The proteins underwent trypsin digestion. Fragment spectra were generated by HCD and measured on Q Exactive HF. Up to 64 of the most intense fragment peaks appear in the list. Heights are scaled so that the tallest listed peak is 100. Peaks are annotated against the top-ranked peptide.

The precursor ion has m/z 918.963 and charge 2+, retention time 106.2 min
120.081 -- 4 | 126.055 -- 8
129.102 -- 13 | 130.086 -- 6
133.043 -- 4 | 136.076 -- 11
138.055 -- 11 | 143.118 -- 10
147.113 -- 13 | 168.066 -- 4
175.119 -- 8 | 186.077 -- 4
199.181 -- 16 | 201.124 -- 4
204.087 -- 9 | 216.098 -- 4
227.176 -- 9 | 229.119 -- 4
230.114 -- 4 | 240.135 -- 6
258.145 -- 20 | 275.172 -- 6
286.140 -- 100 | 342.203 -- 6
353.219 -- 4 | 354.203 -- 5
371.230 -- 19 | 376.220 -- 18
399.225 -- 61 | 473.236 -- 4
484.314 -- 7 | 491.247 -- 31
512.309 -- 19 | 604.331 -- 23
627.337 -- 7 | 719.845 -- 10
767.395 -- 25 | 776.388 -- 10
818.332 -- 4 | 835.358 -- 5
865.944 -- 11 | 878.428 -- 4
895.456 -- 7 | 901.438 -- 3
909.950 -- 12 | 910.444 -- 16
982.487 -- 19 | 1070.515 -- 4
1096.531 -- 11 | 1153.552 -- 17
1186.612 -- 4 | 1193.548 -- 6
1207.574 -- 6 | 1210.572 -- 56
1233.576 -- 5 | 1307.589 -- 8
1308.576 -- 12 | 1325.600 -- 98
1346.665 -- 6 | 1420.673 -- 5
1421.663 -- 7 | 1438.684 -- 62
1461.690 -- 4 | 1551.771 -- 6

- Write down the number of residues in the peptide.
  Residues: 17.

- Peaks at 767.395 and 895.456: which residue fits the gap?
  For a gap of 128.061, the match is glutamine (Q), with residue mass 128.059.

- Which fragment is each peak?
  147.11 [y1 +K] | 275.17 [y2 +Q] | 376.22 [y3 +T] | 491.25 [y4 +D] | 604.33 [y5 +L] | 767.40 [y6 +Y] | 895.46 [y7 +Q] | 982.49 [y8 +S] | 1096.53 [y9 +N] | 1153.55 [y10 +G] | 1210.57 [y11 +G] | 1325.60 [y12 +D] | 1438.68 [y13 +I] | 719.85 [y13++] | 1551.77 [y14 +I] | 776.39 [y14++] | 286.14 [b3 +GDI] | 399.23 [b4 +I] | 512.31 [b5 +I] | 627.34 [b6 +D] | 1070.52 [b11] | 1233.58 [b12 +Y] | 1346.67 [b13 +L] | 1461.69 [b14 +D] | 129.10 [y1-H2O] | 130.09 [y1-NH3] | 473.24 [y4-H2O] | 878.43 [y7-NH3] | 1193.55 [y11-NH3] | 1307.59 [y12-H2O] | 1308.58 [y12-NH3] | 1420.67 [y13-H2O] | 1421.66 [y13-NH3] | 258.15 [a3] | 371.23 [a4] | 484.31 [a5] | 909.95 [precursor-H2O++] | 910.44 [precursor-NH3++] | 199.18 [II-CO internal] | 201.12 [DI-CO internal] | 216.10 [SQ internal] | 227.18 [II internal] | 229.12 [DI internal] | 230.11 [TQ internal] | 342.20 [DII internal] | 136.08 [immonium Y]

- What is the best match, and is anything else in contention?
  GDIIIDGGNSQYLDTQK, probability 99%